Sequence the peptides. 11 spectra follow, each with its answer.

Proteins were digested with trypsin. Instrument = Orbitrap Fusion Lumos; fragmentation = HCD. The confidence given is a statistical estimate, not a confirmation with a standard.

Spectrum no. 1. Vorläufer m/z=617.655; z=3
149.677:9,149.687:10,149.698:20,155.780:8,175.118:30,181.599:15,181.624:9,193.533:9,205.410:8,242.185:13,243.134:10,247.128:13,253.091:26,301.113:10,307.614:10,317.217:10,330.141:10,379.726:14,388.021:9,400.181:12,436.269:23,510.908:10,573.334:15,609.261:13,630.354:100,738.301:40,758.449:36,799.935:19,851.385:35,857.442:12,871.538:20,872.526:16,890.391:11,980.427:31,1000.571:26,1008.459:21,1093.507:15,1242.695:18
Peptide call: HDDLQELELKGGEVIR
How sure: 99%
Mods: none
Chemical formula: C79H131N23O28
Bonds covered: 10 of 15
Labelled peaks: 630.354 -> y6, 738.301 -> b6, 758.449 -> y7, 851.385 -> b7, 980.427 -> b8, 175.118 -> y1, 253.091 -> b2, 1000.571 -> y9, 436.269 -> y8++, 871.538 -> y8, 799.935 -> y14++, 1242.695 -> y11, 573.334 -> y5, 1093.507 -> b9, 379.726 -> y7++, 609.261 -> b5, 242.185 -> int. LK, 857.442 -> y15++, 243.134 -> int. EL

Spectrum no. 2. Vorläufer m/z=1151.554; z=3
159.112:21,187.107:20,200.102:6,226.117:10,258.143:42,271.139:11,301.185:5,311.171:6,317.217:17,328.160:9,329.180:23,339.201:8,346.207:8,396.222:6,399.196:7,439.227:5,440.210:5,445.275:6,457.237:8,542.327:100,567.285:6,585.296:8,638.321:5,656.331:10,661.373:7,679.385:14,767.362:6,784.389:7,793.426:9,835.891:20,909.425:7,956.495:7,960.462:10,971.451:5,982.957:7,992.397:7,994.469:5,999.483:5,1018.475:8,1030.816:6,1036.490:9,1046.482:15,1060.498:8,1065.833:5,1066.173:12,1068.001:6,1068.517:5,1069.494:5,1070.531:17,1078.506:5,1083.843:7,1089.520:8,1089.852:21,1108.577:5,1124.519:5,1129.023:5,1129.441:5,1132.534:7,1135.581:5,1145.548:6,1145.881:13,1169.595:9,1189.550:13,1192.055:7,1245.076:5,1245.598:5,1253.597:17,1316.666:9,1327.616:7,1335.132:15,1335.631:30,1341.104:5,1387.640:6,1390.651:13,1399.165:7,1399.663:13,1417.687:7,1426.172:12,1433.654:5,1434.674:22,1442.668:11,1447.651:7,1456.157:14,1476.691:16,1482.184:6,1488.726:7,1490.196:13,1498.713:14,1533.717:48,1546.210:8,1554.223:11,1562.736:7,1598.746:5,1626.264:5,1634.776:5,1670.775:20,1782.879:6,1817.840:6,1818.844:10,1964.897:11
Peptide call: SVAAQQAQYKDQVAFFHGC[Carbamidomethyl]FVNYNHPQLGK
How sure: 99%
Mods: carbamidomethylation on C19
Chemical formula: C156H226N44O44S
Bonds covered: 25 of 29
Labelled peaks: 542.327 -> y5, 1533.717 -> y13, 258.143 -> b3, 1335.631 -> y22++ M+1, 329.180 -> b4, 1434.674 -> y24++, 159.112 -> y3++, 1089.852 -> y28+++ M+1, 835.891 -> y14++, 187.107 -> b2, 1670.775 -> y14, 1070.531 -> y9, 317.217 -> y3, 1253.597 -> y21++, 1476.691 -> y12, 1335.132 -> y22++, 679.385 -> y6, 1498.713 -> y25++, 1456.157 -> b25++, 1399.663 -> y23++ M+1, 1390.651 -> y23-NH3++, 1145.881 -> p-NH3+++, 1189.550 -> y20++, 1490.196 -> y25-NH3++, 1066.173 -> y27+++ M+1, 1426.172 -> y24-NH3++, 1554.223 -> y26-NH3++, 271.139 -> int. AAQ, 1964.897 -> y16, 226.117 -> int. PQ, 1818.844 -> y15 M+1, 960.462 -> b17++, 656.331 -> b7, 1169.595 -> y10, 1316.666 -> y11, 328.160 -> int. AQQ, 793.426 -> y7, 339.201 -> int. PQL, 457.237 -> b5, 1018.475 -> y17++, 1089.520 -> y28+++, 585.296 -> b6, 1562.736 -> y26++, 982.957 -> y16++, 1417.687 -> b13, 1488.726 -> b14, 1399.165 -> y23++, 1447.651 -> b25-NH3++, 784.389 -> b8, 956.495 -> y8, 399.196 -> int. AAQQ, 909.425 -> y15++, 1192.055 -> b21++, 1817.840 -> y15, 1387.640 -> b24++, 567.285 -> b6-H2O, 396.222 -> int. PQLG, 200.102 -> int. AQ, 445.275 -> y4, 767.362 -> y13++, 1068.001 -> y18++, 311.171 -> b4-H2O, 1782.879 -> b16, 1145.548 -> p-H2O+++, 638.321 -> b7-H2O, 1065.833 -> y27+++, 301.185 -> a4, 439.227 -> b5-H2O, 1245.076 -> y21-NH3++, 440.210 -> b5-NH3

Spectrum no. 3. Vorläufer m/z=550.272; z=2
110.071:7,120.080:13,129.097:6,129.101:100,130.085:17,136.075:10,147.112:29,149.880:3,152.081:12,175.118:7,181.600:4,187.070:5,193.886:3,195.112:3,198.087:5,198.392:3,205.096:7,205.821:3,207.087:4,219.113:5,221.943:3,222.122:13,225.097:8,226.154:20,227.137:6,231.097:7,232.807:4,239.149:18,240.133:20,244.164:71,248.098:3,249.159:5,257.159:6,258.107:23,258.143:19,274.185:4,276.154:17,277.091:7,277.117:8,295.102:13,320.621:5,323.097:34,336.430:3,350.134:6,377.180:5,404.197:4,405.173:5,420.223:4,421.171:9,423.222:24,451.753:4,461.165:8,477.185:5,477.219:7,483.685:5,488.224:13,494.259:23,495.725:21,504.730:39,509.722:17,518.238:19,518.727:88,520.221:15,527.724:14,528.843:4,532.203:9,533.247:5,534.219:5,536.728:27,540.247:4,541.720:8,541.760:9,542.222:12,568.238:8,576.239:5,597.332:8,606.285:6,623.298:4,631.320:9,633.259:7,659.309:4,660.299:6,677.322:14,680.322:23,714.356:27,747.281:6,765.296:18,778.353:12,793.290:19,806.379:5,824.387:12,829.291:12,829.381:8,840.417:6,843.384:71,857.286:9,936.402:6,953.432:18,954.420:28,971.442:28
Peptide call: KQYGEAFEK
How sure: 99%
Mods: none
Chemical formula: C50H74N12O16
Bonds covered: 8 of 8
Labelled peaks: 129.101 -> y1-H2O, 843.384 -> y7, 147.112 -> y1, 954.420 -> y8-NH3, 971.442 -> y8, 423.222 -> y3, 494.259 -> y4, 680.322 -> y6, 258.107 -> int. GEA, 240.133 -> b2-NH3, 258.143 -> y2-H2O, 953.432 -> b8, 239.149 -> b2-H2O, 276.154 -> y2, 130.085 -> y1-NH3, 677.322 -> b6, 120.080 -> F immonium, 824.387 -> b7, 136.075 -> Y immonium, 421.171 -> int. YGEA, 541.760 -> p-NH3++, 477.219 -> b8++, 936.402 -> b8-NH3, 660.299 -> b6-NH3, 257.159 -> b2, 606.285 -> b5, 350.134 -> int. YGE, 405.173 -> int. GEAF, 806.379 -> b7-H2O, 659.309 -> b6-H2O, 623.298 -> y5, 420.223 -> b3

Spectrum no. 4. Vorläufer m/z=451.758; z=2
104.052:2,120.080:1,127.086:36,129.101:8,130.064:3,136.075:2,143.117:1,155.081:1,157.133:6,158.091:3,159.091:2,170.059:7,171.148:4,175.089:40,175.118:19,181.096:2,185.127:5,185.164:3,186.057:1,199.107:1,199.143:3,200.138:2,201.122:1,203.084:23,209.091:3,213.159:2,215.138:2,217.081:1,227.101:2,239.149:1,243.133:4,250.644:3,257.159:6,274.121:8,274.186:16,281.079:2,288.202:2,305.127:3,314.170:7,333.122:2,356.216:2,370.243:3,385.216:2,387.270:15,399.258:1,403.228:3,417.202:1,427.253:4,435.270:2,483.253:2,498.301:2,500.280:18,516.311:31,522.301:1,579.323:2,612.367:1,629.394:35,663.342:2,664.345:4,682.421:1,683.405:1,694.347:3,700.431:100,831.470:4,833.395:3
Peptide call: AMALELVR
How sure: 99%
Mods: none
Chemical formula: C39H71N11O11S
Bonds covered: 7 of 7
Labelled peaks: 700.431 -> y6, 175.089 -> a2, 629.394 -> y5, 516.311 -> y4, 203.084 -> b2, 175.118 -> y1, 274.186 -> y2, 387.270 -> y3, 274.121 -> b3, 314.170 -> int. ALE, 157.133 -> int. AL-CO, 257.159 -> y2-NH3, 185.127 -> int. AL, 831.470 -> y7, 243.133 -> int. LE, 427.253 -> int. ALEL, 158.091 -> y1-NH3, 370.243 -> y3-NH3, 185.164 -> int. LV-CO, 498.301 -> y4-H2O, 356.216 -> int. LEL, 215.138 -> int. LE-CO, 104.052 -> M immonium, 213.159 -> int. LV, 683.405 -> y6-NH3, 682.421 -> y6-H2O, 612.367 -> y5-NH3

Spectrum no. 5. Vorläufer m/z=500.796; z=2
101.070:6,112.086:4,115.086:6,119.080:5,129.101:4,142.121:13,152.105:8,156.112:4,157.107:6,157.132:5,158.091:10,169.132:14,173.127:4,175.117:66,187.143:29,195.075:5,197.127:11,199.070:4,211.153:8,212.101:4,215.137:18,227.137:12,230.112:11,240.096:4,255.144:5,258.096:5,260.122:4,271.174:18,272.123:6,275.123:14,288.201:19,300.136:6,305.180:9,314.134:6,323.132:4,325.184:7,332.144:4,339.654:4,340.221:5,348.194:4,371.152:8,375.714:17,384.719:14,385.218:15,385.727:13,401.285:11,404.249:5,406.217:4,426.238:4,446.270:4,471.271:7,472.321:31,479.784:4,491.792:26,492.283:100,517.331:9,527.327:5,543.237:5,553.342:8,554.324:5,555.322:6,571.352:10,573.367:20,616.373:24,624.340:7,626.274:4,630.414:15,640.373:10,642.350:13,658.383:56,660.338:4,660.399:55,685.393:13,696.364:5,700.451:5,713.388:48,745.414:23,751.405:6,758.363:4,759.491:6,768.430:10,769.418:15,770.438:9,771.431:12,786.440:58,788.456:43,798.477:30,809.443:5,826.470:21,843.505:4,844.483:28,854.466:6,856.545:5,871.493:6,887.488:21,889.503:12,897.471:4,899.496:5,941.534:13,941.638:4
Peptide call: RVEGISALR
How sure: 99%
Mods: none
Chemical formula: C42H77N15O13
Bonds covered: 7 of 8
Labelled peaks: 492.283 -> p-NH3++, 175.117 -> y1, 713.388 -> b7, 798.477 -> a8, 844.483 -> y8, 491.792 -> p-H2O++, 616.373 -> y6, 745.414 -> y7, 826.470 -> b8, 288.201 -> y2, 271.174 -> y2-NH3, 385.218 -> b3, 642.350 -> b6, 685.393 -> a7, 158.091 -> y1-NH3, 624.340 -> b6-H2O, 555.322 -> b5, 157.107 -> y1-H2O, 527.327 -> a5, 809.443 -> b8-NH3, 696.364 -> b7-NH3, 446.270 -> y4, 112.086 -> R-NH3 immonium, 348.194 -> b7-H2O++

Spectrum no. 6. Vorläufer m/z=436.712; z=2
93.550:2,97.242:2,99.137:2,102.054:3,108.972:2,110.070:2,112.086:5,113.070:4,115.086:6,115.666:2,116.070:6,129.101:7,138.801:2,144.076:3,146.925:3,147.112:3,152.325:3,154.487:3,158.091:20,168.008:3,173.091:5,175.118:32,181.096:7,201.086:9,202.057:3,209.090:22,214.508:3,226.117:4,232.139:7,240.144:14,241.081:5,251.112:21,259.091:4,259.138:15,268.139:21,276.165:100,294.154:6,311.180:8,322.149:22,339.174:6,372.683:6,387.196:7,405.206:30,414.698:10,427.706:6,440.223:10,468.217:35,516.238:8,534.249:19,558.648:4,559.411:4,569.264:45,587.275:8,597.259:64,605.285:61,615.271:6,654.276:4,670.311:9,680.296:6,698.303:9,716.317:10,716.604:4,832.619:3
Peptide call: [Gln->pyro-Glu]-QRAEETR
How sure: 99%
Mods: cyclisation to pyroglutamate on the N-terminus
Chemical formula: C34H57N13O14
Bonds covered: 5 of 6
Labelled peaks: 276.165 -> y2, 597.259 -> b5, 605.285 -> y5, 569.264 -> a5, 468.217 -> b4, 175.118 -> y1, 405.206 -> y3, 322.149 -> b3-NH3, 268.139 -> b2, 251.112 -> b2-NH3, 158.091 -> y1-NH3, 534.249 -> y4, 259.138 -> y2-NH3, 240.144 -> a2, 440.223 -> a4, 201.086 -> int. AE, 698.303 -> b6, 670.311 -> a6, 311.180 -> a3, 587.275 -> y5-H2O, 516.238 -> y4-H2O, 387.196 -> y3-H2O, 427.706 -> p-H2O++, 372.683 -> y6-NH3++, 680.296 -> b6-H2O, 339.174 -> b3, 112.086 -> R-NH3 immonium, 173.091 -> int. AE-CO, 241.081 -> int. EE-H2O, 259.091 -> int. EE, 102.054 -> E immonium

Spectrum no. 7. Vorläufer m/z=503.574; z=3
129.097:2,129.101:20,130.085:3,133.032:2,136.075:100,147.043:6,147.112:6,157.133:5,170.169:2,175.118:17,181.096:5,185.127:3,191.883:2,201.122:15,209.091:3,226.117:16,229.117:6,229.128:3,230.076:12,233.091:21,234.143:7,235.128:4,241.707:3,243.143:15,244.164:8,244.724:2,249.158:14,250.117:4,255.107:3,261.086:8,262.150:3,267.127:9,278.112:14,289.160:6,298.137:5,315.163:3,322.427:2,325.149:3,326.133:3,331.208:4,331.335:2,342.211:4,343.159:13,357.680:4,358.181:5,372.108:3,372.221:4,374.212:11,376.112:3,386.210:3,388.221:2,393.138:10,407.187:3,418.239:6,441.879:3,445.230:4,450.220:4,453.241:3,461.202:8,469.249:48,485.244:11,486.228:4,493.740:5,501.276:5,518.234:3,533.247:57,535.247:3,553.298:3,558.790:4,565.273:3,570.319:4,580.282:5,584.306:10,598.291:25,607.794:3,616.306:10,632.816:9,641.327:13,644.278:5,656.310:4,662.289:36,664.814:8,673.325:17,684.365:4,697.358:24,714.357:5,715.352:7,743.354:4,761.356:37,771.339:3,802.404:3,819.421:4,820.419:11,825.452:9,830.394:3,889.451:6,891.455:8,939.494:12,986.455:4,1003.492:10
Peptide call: YNDINKVEPM[Oxidation]NR
How sure: 99%
Mods: oxidation on M10
Chemical formula: C63H101N19O22S
Bonds covered: 10 of 11
Labelled peaks: 136.075 -> Y immonium, 533.247 -> y4, 469.249 -> y4-CH4SO, 761.356 -> y6, 662.289 -> y5, 598.291 -> y5-CH4SO, 697.358 -> y6-CH4SO, 175.118 -> y1, 673.325 -> y11++, 243.143 -> int. NK, 201.122 -> int. DI-CO, 278.112 -> b2, 343.159 -> int. NDI, 641.327 -> y11-CH4SO++, 939.494 -> y8-CH4SO, 230.076 -> int. ND, 393.138 -> b3, 584.306 -> y10-CH4SO++, 616.306 -> y10++, 1003.492 -> y8, 825.452 -> y7-CH4SO, 267.127 -> y4++, 664.814 -> y11-NH3++, 261.086 -> b2-NH3, 229.117 -> int. DI, 889.451 -> y7, 289.160 -> y2, 493.740 -> y8-NH3++, 644.278 -> y5-H2O, 250.117 -> a2, 558.790 -> y9++, 445.230 -> y7++, 235.128 -> y4-CH4SO++, 342.211 -> int. NKV, 743.354 -> y6-H2O, 376.112 -> b3-NH3, 830.394 -> b7-NH3, 607.794 -> y10-NH3++

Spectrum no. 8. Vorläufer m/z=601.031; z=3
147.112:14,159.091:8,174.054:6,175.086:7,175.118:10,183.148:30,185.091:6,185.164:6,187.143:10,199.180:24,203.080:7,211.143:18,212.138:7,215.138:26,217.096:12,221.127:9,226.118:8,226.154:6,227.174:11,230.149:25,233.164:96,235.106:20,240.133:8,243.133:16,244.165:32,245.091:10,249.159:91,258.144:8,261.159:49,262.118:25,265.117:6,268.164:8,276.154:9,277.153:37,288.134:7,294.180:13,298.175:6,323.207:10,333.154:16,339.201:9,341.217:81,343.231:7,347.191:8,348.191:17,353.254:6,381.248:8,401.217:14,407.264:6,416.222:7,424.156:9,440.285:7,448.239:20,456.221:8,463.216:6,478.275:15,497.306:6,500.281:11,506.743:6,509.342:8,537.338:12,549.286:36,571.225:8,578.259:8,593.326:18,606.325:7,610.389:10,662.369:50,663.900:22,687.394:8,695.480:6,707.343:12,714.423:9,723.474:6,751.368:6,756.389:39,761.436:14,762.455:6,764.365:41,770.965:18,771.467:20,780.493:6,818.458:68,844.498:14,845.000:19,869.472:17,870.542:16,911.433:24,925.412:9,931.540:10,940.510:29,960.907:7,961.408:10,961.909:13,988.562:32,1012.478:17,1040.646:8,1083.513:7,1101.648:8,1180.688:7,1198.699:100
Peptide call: LFLTKPLGIGVLTTAEK
How sure: 99%
Mods: none
Chemical formula: C85H145N19O23
Bonds covered: 16 of 16
Labelled peaks: 1198.699 -> y12, 233.164 -> a2, 341.217 -> int. LGIG, 818.458 -> y8, 662.369 -> y6, 261.159 -> b2, 549.286 -> y5, 988.562 -> y10, 663.900 -> y13++, 448.239 -> y4, 771.467 -> y15++ M+1, 845.000 -> y16++ M+1, 770.965 -> y15++, 870.542 -> b8, 844.498 -> y16++, 761.436 -> y7, 401.217 -> y8-NH3++, 147.112 -> y1, 537.338 -> int. PLGIGV, 931.540 -> y9, 276.154 -> y2, 714.423 -> y14++, 1101.648 -> y11, 1040.646 -> b10, 347.191 -> y3, 381.248 -> int. PLGI, 268.164 -> int. PLG, 258.144 -> y2-H2O, 1180.688 -> y12-H2O, 343.231 -> int. LTK, 440.285 -> int. LTKP, 407.264 -> b7++, 762.455 -> y15-NH3++

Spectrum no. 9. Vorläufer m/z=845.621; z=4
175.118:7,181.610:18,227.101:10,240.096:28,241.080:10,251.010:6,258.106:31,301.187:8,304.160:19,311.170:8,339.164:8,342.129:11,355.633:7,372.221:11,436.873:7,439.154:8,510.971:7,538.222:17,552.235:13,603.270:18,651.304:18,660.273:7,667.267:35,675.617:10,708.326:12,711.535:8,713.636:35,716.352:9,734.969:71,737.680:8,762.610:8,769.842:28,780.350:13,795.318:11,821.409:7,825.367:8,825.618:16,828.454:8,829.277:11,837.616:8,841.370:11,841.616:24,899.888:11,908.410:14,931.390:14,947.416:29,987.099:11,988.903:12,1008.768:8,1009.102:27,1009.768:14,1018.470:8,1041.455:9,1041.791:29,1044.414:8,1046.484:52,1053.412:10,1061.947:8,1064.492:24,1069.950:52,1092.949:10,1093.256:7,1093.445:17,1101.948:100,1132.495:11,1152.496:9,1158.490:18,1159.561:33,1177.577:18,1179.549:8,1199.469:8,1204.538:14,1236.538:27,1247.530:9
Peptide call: EQVGDEHIGVIPEDC[Carbamidomethyl]YYKDQSHLSM[Oxidation]EER
How sure: 99%
Mods: carbamidomethylation on C15 and oxidation on M25
Chemical formula: C142H215N39O53S2
Bonds covered: 14 of 27
Labelled peaks: 1101.948 -> y17++, 734.969 -> y17+++, 1046.484 -> b10-H2O, 1069.950 -> y17-CH4SO++, 667.267 -> y5, 1159.561 -> b11-H2O, 258.106 -> b2, 947.416 -> b9-H2O, 1041.791 -> y26+++ M+1, 769.842 -> y12++, 240.096 -> b2-H2O, 1236.538 -> y20++, 1064.492 -> b10, 841.616 -> p-NH3++++ M+1, 304.160 -> y2, 603.270 -> y5-CH4SO, 1177.577 -> b11, 1158.490 -> y18++, 1093.445 -> y17-NH3++, 1204.538 -> y20-CH4SO++, 931.390 -> y14++, 908.410 -> b8, 780.350 -> y6, 988.903 -> y15++, 342.129 -> int. PED, 1132.495 -> y9, 841.370 -> p-NH3++++, 795.318 -> b7, 1092.949 -> y17-H2O++, 241.080 -> b2-NH3, 227.101 -> int. PE, 1247.530 -> y10, 716.352 -> y6-CH4SO, 1041.455 -> y26+++, 1044.414 -> y16-H2O++, 439.154 -> int. GDEH, 339.164 -> b3-H2O, 175.118 -> y1

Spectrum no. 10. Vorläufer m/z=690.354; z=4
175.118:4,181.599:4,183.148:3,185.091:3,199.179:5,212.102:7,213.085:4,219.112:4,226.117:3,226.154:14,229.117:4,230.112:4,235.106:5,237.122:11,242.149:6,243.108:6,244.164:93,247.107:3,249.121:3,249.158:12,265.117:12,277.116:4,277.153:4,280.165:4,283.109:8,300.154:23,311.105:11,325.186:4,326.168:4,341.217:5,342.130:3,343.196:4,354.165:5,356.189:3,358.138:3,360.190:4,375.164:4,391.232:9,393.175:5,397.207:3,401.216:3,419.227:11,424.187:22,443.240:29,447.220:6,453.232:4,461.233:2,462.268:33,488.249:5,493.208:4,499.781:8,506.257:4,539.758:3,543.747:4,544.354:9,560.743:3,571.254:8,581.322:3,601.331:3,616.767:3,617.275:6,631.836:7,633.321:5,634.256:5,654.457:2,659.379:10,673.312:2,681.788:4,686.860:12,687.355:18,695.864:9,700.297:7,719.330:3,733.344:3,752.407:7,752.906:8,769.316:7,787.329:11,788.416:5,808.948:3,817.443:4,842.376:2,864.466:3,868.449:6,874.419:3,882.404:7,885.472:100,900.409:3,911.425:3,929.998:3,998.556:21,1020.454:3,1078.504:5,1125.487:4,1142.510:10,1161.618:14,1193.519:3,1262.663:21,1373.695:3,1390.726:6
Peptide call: M[Oxidation]YLFESLNQLIQTYLPEDQIKR
How sure: 99%
Mods: oxidation on M1
Chemical formula: C125H196N30O38S
Bonds covered: 17 of 21
Labelled peaks: 885.472 -> y7, 443.240 -> y7++, 424.187 -> b3, 998.556 -> y8, 1262.663 -> y10, 687.355 -> y11-NH3++, 1161.618 -> y9, 249.158 -> int. YL-CO, 265.117 -> int. TY, 686.860 -> y11-H2O++, 787.329 -> b6, 237.122 -> int. TY-CO, 311.105 -> b2, 1142.510 -> b9, 659.379 -> y5, 544.354 -> y4, 695.864 -> y11++, 283.109 -> a2, 752.906 -> y12++ M+1, 571.254 -> b4, 499.781 -> y8++, 752.407 -> y12++, 769.316 -> b6-H2O, 212.102 -> int. QT-H2O, 700.297 -> b5, 631.836 -> y10++, 882.404 -> b7-H2O, 243.108 -> int. NQ, 868.449 -> y7-NH3, 1390.726 -> y11, 242.149 -> int. QL, 393.175 -> int. QTY, 788.416 -> y6, 360.190 -> b3-CH4SO, 325.186 -> int. IQT-H2O, 175.118 -> y1, 1125.487 -> b9-NH3, 230.112 -> int. QT, 506.257 -> int. IQTY, 277.153 -> int. YL, 277.116 -> int. FE, 343.196 -> int. IQT, 375.164 -> int. QTY-H2O, 249.121 -> int. FE-CO, 900.409 -> b7, 929.998 -> y15++, 342.130 -> int. PED, 808.948 -> y13++, 247.107 -> b2-CH4SO, 864.466 -> y14-NH3++, 356.189 -> int. LNQ, 1373.695 -> y11-NH3

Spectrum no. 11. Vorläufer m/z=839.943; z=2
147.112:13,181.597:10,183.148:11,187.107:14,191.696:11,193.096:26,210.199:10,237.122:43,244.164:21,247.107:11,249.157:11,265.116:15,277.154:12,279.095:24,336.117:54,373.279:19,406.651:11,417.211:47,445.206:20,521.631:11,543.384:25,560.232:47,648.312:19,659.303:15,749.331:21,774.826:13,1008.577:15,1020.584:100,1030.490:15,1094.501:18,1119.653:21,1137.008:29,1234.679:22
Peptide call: [Gln->pyro-Glu]-QLGYDVGC[Carbamidomethyl]FIGIILK
How sure: 90%
Mods: cyclisation to pyroglutamate on the N-terminus and carbamidomethylation on C8
Chemical formula: C79H123N17O21S
Bonds covered: 6 of 14
Labelled peaks: 1020.584 -> y9, 336.117 -> int. GYD, 417.211 -> a4, 560.232 -> b5, 543.384 -> y5, 1234.679 -> y11, 1119.653 -> y10, 445.206 -> b4, 373.279 -> y3, 265.116 -> b3-NH3, 659.303 -> b6, 147.112 -> y1